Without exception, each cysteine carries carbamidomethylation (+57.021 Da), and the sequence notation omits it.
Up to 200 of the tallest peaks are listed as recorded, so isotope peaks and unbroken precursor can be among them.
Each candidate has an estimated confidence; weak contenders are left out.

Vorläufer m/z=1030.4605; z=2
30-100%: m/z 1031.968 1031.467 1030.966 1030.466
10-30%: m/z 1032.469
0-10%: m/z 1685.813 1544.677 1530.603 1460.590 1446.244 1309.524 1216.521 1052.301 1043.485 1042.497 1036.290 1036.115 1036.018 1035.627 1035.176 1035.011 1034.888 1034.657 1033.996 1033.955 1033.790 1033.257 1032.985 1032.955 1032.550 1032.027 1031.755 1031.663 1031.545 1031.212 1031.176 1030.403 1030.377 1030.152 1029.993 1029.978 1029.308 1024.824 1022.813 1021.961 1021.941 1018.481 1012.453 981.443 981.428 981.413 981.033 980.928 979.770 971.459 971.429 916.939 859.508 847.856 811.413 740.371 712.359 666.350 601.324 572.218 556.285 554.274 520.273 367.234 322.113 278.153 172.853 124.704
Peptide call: VPGLYACGEAACASVHGANR, fair, 80%
Precursor neutral mass: 2058.906 Da
Assigned peaks: b4 (367.234), y5 (554.274), b6 (601.324), y7 (740.371), y8 (811.413), y9 (971.459), y19++ (980.928), y19++ 13C (981.428), b10 (1018.481), parent-NH3++ (1021.961), parent++ (1030.466), parent++ 13C (1030.966), parent++ 13C2 (1031.467), y10 (1042.497)

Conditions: Conditions of this sample: organism: Macaca fascicularis; material: sperm. The protease used was trypsin. Instrument = timsTOF Pro.